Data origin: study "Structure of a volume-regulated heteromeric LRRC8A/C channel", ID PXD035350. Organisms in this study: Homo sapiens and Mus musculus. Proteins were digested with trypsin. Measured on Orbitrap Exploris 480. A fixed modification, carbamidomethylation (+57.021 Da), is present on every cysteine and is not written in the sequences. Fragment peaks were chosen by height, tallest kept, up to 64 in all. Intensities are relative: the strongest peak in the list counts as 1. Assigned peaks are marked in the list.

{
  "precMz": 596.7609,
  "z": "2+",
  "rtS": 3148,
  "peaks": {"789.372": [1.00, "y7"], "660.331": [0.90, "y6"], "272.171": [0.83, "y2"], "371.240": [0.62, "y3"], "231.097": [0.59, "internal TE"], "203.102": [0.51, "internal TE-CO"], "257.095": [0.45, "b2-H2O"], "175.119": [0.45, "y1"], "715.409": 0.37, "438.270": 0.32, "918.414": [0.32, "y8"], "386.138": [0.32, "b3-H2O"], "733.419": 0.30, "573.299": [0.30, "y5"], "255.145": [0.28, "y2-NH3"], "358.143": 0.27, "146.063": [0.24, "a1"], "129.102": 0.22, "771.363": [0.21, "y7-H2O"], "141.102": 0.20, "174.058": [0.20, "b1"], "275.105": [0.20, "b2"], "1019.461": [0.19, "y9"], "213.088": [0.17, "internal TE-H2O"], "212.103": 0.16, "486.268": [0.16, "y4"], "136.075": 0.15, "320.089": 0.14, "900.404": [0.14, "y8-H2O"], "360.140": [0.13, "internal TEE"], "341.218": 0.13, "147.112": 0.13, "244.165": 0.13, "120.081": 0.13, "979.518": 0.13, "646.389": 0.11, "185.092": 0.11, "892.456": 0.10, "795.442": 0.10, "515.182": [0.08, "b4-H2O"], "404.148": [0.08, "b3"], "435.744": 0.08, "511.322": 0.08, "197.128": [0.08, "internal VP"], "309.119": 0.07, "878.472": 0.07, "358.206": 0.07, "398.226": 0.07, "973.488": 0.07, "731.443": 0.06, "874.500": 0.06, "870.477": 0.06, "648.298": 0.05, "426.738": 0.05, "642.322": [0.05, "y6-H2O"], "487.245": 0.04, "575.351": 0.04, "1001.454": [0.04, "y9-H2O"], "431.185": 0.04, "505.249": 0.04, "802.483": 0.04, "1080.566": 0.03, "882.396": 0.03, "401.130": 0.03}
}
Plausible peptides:
1) [Acetyl]-MTEESSDVPR, 99%
Molecular formula: C47H77N13O21S
Precursor mass error: -0.4 ppm
Intensity explained: 67%
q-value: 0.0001
Protein: F-actin-uncapping protein LRRC16A (CARMIL1, Q5VZK9)
Location: 1-10
Precursor neutral mass: 1191.507 Da